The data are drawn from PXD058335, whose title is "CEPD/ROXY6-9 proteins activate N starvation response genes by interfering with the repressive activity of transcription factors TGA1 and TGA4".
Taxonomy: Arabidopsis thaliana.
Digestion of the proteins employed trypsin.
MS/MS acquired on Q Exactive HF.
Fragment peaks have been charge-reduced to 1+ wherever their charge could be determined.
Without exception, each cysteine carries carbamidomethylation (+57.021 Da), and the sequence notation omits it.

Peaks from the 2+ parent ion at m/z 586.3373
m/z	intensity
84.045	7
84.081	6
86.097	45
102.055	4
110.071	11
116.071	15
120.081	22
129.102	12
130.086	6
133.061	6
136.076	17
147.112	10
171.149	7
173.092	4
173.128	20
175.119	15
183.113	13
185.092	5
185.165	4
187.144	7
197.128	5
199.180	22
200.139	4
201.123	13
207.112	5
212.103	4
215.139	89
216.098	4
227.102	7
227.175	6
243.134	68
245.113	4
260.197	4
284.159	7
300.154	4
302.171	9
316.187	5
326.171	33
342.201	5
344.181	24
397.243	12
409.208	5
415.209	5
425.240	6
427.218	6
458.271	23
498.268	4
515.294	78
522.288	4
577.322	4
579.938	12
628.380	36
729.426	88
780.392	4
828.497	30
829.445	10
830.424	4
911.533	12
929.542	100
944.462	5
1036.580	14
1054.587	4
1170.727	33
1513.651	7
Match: VE(me)TVTLGPSVR - 0.90
Modifications: methylation on E2
Formula: C51H90N14O17
Share of listed intensity explained: 69%
Bonds covered: 7 of 10
Observed mass: 1170.660 Da
Peaks accounted for:
84.045	7	n/a
84.081	6	n/a
86.097	45	L/I immonium
102.055	4	n/a
110.071	11	n/a
116.071	15	n/a
120.081	22	n/a
129.102	12	n/a
130.086	6	n/a
133.061	6	n/a
136.076	17	n/a
147.112	10	n/a
171.149	7	n/a
173.092	4	n/a
173.128	20	int(TV-CO)
175.119	15	y1
183.113	13	int(TV-H2O)
185.092	5	int(PS)
185.165	4	n/a
187.144	7	n/a
197.128	5	n/a
199.180	22	n/a
200.139	4	n/a
201.123	13	int(TV)
207.112	5	n/a
212.103	4	n/a
215.139	89	a2
216.098	4	n/a
227.102	7	int(E(me)T-H2O)
227.175	6	n/a
243.134	68	b2
245.113	4	int(E(me)T)
260.197	4	n/a
284.159	7	int(PSV)
300.154	4	n/a
302.171	9	int(TVT)
316.187	5	a3
326.171	33	b3-H2O
342.201	5	n/a
344.181	24	b3
397.243	12	n/a
409.208	5	n/a
415.209	5	n/a
425.240	6	b4-H2O
427.218	6	n/a
458.271	23	y4
498.268	4	y5-NH3
515.294	78	y5
522.288	4	n/a
577.322	4	n/a
579.938	12	n/a
628.380	36	y6
729.426	88	y7
780.392	4	n/a
828.497	30	y8
829.445	10	n/a
830.424	4	n/a
911.533	12	y9-H2O
929.542	100	y9
944.462	5	n/a
1036.580	14	n/a
1054.587	4	y10-H2O
1170.727	33	n/a
1513.651	7	n/a